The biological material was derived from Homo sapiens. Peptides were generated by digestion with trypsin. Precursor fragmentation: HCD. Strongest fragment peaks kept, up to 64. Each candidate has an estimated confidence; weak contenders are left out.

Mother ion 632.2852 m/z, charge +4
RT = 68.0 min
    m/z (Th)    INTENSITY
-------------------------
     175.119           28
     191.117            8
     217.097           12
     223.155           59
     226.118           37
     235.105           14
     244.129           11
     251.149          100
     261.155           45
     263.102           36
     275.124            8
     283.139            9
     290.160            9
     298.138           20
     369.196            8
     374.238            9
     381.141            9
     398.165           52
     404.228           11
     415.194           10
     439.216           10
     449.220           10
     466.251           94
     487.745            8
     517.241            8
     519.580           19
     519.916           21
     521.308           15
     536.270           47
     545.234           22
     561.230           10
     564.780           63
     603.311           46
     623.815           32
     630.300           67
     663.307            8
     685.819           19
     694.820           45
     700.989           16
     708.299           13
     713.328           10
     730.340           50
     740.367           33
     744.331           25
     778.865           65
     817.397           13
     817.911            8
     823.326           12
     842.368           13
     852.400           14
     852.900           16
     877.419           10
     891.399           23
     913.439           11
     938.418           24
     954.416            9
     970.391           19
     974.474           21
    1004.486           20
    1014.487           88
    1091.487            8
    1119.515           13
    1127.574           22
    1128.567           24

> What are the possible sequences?
- FDYPQGDFPAEMGPPHHHPGHR [99%]

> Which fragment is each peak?
y4 at 466.251, y11++ at 630.300, y14++ at 778.865, y10++ at 564.780, internal PQGD at 398.165, y13++ at 730.340, y9++ at 536.270, y5 at 603.311, y12++ at 694.820, internal PQ at 226.118, b2 at 263.102, y6 at 740.367, y1 at 175.119, y17++ at 938.418, internal PQGDF at 545.234, y14+++ isotope at 519.916, y8 at 974.474, internal PAE at 298.138, y12-H2O++ at 685.819, b8 at 970.391, y14+++ at 519.580, y19+++ at 700.989, y15++ isotope at 852.900, a2 at 235.105, y15++ at 852.400, b6 at 708.299, b7 at 823.326, y7++ at 439.216, y7 at 877.419, y4-NH3 at 449.220, internal PQG at 283.139, y8++ at 487.745, y3 at 369.196, internal PHHHPG at 663.307, internal HH at 275.124